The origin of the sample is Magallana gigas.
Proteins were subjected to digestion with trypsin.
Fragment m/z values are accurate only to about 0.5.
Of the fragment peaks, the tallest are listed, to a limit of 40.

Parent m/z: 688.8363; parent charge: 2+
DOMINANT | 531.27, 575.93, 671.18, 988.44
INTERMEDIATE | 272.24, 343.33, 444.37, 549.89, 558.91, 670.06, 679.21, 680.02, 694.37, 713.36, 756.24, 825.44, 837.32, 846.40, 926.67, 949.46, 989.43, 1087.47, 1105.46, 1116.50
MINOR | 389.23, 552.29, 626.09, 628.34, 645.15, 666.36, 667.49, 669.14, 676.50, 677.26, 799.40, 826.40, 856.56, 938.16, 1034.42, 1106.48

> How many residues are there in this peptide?
Peptide length = 11 residues.

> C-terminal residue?
The residue is arginine (R).

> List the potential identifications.
LFQYMYSTAPR
Conf.: near certain

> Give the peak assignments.
988.44 [y8], 531.27 [y5], 558.91 [y9^2], 680.02 [precursor-H2O^2], 549.89 [y9-H2O^2], 825.44 [y7], 846.40 [b6], 343.33 [y3], 272.24 [y2], 1105.46 [b9], 444.37 [y4], 989.43 [y8 iso1], 1116.50 [y9], 1087.47 [b9-H2O], 694.37 [y6], 389.23 [b3], 666.36 [b5-NH3], 826.40 [y7 iso1], 1106.48 [b9 iso1], 552.29 [b4], 1034.42 [b8]

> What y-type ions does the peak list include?
y2, y3, y4, y5, y6, y7, y8 and y9.